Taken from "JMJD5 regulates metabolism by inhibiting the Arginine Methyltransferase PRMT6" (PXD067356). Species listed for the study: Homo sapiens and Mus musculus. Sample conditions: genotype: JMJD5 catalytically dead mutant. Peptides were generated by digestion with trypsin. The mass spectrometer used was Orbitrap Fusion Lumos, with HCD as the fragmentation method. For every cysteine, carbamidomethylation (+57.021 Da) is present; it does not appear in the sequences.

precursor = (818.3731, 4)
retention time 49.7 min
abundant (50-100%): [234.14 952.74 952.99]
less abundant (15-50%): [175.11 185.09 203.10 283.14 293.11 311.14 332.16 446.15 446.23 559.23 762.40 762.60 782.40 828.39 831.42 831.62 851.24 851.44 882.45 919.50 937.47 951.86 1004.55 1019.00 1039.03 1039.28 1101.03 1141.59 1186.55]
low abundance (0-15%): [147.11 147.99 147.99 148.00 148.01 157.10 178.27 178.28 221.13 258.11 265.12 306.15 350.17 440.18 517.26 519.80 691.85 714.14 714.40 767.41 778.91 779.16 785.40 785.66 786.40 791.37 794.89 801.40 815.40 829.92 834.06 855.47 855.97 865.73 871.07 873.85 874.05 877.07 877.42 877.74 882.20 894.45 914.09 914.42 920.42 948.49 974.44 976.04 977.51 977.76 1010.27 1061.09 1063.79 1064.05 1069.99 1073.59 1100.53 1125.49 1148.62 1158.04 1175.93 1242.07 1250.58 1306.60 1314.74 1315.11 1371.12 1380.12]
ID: TTFYEEQGDYYSQYIRACLDHLAPDSK
How sure: confident, 99%
Precursor error: +0.7 ppm
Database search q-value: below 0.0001
Peak identities: y1+ = 147.11, a2+ = 175.11, b2-H2O+ = 185.09, b2+ = 203.10, y2+ = 234.14, b3-H2O+ = 332.16, b3+ = 350.17, int. FYE = 440.18, y4+ = 446.23, y5+ = 517.26, y12++ = 691.85, y7+ = 767.41, y20+++ = 791.37, y14++ = 829.92, y21+++ = 834.06, y22+++ = 877.07, y16++ = 937.47, y24+++ = 974.44, y9-H2O+ = 977.51, y17++ = 1019.00, y18++ = 1100.53, y18++ M+1 = 1101.03, y19++ = 1158.04, y20++ = 1186.55, y21-NH3++ = 1242.07, y21++ = 1250.58, y22-NH3++ = 1306.60, y22++ = 1315.11, y23-NH3++ = 1371.12